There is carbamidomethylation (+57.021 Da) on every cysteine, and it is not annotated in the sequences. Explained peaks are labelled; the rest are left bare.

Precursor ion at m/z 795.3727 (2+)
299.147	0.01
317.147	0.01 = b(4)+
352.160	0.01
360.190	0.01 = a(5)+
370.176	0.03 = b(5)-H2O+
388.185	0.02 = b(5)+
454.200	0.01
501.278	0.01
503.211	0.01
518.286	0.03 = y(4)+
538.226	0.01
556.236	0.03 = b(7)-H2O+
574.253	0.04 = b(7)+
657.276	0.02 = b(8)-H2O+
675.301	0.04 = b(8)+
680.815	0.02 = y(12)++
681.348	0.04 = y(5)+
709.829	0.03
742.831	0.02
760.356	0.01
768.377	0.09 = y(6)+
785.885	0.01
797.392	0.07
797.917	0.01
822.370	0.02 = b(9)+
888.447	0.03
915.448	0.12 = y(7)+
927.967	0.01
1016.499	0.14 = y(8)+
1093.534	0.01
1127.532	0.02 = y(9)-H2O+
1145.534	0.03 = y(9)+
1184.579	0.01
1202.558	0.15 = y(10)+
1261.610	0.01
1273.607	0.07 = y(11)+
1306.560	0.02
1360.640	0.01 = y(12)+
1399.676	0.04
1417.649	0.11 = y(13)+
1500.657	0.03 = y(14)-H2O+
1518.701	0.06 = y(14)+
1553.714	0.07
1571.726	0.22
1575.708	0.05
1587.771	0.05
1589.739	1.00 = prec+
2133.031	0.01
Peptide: ATGSAGETFSYEELK
Match probability: 99%
PTMs: none | Theoretical neutral mass: 1588.7257 Da | Precursor mass error: +3.2 ppm | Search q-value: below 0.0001 | Neutral mass: 1588.731 Da

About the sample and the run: Sample from Phytophthora nicotianae. Sample conditions: material: zoospore flagella membrane fraction; time: zoospore stage; medium: V8 liquid medium, then 2% water agar for 7 days, zoospores released in water; extract: membrane-enriched (Mem-PER), SDS-PAGE gel band in-gel tryptic digest. The enzyme used for digestion was trypsin. Instrument: timsTOF Pro.